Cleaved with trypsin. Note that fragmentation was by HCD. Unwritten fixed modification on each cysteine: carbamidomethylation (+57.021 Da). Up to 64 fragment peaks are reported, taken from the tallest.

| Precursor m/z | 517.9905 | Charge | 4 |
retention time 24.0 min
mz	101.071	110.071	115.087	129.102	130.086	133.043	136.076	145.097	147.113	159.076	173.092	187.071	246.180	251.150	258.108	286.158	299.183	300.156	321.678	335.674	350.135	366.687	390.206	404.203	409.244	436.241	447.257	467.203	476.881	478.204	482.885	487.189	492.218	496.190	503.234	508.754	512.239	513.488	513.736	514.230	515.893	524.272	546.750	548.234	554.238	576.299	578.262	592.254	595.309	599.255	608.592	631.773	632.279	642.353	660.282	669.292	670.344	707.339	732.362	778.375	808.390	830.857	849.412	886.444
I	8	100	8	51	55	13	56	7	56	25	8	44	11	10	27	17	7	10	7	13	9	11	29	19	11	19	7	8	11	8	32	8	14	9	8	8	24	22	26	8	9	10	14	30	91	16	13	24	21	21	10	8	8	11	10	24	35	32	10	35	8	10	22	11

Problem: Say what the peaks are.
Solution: {"147.11": "y1 +K", "246.18": "y2 +V", "409.24": "y3 +Y", "524.27": "y4 +D", "595.31": "y5 +A", "732.36": "y6 +H", "366.69": "y6++", "886.44": "y8 +PG", "631.77": "y11++ +TDC", "467.20": "y12+++ +H", "299.18": "b3 +AAR", "436.24": "b4 +H", "300.16": "b5++ +Y", "670.34": "b6 +A", "335.67": "b6++", "404.20": "b7++ +H", "512.24": "b9++ +TD", "592.25": "b10++ +C", "669.29": "b12++ +PG", "492.22": "b13+++ +H", "515.89": "b14+++ +A", "830.86": "b15++ +D", "554.24": "b15+++", "608.59": "b16+++ +Y", "129.10": "y1-H2O", "130.09": "y1-NH3", "503.23": "b9-H2O++", "660.28": "b12-H2O++", "115.09": "a2", "513.49": "precursor-H2O++++", "513.74": "precursor-NH3++++", "159.08": "int. AD-CO", "187.07": "int. AD", "350.14": "int. ADY", "478.20": "int. PGHAD", "487.19": "int. HADY", "110.07": "imm. H", "133.04": "imm. C(cam)", "136.08": "imm. Y", "632.28": "y11++ isotope"}

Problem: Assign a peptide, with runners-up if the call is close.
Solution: AARHYAHTDCPGHADYVK (prob. 99%)

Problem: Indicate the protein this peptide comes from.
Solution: Elongation factor Tu, mitochondrial (TUFM, P49411), residues 121 to 138.

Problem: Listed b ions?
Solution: b3, b4, b5, b6, b7, b9, b10, b12, b13, b14, b15 and b16.